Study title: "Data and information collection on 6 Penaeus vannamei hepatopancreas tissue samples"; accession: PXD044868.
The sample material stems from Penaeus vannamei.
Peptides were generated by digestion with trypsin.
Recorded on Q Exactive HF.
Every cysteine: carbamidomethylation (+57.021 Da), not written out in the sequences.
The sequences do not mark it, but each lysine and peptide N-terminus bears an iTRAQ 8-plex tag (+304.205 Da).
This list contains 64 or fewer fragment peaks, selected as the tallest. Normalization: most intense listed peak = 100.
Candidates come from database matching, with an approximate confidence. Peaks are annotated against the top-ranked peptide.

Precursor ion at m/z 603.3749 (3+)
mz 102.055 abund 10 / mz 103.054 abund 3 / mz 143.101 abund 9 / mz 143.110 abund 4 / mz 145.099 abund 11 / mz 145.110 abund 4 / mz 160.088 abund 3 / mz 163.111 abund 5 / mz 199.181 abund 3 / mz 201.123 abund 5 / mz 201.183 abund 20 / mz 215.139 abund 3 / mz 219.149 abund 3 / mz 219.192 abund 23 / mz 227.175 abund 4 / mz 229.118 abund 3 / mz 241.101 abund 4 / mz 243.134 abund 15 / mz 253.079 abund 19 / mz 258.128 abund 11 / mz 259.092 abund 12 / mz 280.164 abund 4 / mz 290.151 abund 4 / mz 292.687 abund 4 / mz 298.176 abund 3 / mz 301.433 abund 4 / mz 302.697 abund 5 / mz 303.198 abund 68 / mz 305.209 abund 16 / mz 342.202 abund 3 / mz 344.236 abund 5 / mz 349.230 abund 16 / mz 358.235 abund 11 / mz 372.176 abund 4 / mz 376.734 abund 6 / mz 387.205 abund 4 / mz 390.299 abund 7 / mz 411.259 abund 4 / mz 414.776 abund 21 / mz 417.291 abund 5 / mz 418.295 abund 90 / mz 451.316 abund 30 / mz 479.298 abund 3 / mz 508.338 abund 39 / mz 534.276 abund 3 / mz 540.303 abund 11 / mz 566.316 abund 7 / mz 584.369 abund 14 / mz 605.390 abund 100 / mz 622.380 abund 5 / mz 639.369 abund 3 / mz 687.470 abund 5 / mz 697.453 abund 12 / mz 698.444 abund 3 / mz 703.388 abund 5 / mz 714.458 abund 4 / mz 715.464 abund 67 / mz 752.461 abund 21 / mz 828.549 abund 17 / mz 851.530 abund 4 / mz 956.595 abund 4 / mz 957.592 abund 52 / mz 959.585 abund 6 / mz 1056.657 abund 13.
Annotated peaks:
y1: 451.32
y2: 508.34
y3: 605.39
y3++: 303.20
y4: 752.46
y4++: 376.73
y5: 851.53
b1: 418.30
b4: 715.46
b5: 828.55
b6: 957.59
b7: 1056.66
b3-H2O: 584.37
b4-H2O: 697.45
a1: 390.30
a4: 687.47
II-CO internal: 199.18
SI internal: 201.12
IE-CO internal: 215.14
II internal: 227.18
EV internal: 229.12
IE internal: 243.13
PSI-H2O internal: 280.16
PSI internal: 298.18
IEV internal: 342.20
PSII internal: 411.26
PSIIE internal: 540.30
PSIIEV internal: 639.37
Imm-E: 102.06
whole tag: 305.21
Candidate: LPSIIEVFPGK, probability 99%
Molecular formula: C72[13C]14H142N18[15N]2O21; Calculated mass: 1807.1069 Da; Explained intensity: 71%; Cleavages seen: 8 of 10; Observed mass: 1807.103 Da